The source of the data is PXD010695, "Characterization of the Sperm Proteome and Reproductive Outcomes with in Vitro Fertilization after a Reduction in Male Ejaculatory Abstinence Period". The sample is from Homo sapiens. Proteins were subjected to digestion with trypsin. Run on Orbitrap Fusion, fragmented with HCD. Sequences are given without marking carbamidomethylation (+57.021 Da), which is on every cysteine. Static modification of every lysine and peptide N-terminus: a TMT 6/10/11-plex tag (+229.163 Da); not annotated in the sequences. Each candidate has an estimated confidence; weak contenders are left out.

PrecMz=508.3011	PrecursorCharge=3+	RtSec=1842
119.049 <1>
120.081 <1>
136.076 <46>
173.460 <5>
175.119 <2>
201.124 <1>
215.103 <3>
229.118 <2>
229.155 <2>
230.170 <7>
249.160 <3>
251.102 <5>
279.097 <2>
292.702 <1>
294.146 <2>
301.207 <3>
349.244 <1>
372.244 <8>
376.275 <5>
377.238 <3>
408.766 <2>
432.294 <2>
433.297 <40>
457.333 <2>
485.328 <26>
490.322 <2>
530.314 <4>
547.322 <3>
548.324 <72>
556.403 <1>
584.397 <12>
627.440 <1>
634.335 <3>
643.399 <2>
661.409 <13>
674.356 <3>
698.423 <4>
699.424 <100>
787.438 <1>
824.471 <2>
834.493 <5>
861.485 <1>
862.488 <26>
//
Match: AALVDYLDGK
Posterior probability: 99%
Other contenders: none close
Formula: C64[13C]8H117N13[15N]2O20
Mass error: +0.4 ppm
Explained intensity: 90%
Backbone bonds with an ion: 9 of 9
Protein match: Superkiller complex protein 3 (SKIC3, Q6PGP7)
Residues: 682-691
Fragment annotation: y1 +K at 376.275 | y2 +G at 433.297 | y3 +D at 548.324 | y4 +L at 661.409 | y5 +Y at 824.471 | b1 +A at 301.207 | b2 +A at 372.244 | b3 +L at 485.328 | b4 +V at 584.397 | b5 +D at 699.424 | b6 +Y at 862.488 | y3-H2O at 530.314 | y4-H2O at 643.399 | a3 at 457.333 | a4 at 556.403 | a6 at 834.493 | int(LD-CO) at 201.124 | int(VD) at 215.103 | int(LD) at 229.118 | int(DY-CO) at 251.102 | int(DY) at 279.097 | imm. Y at 136.076 | whole tag at 230.170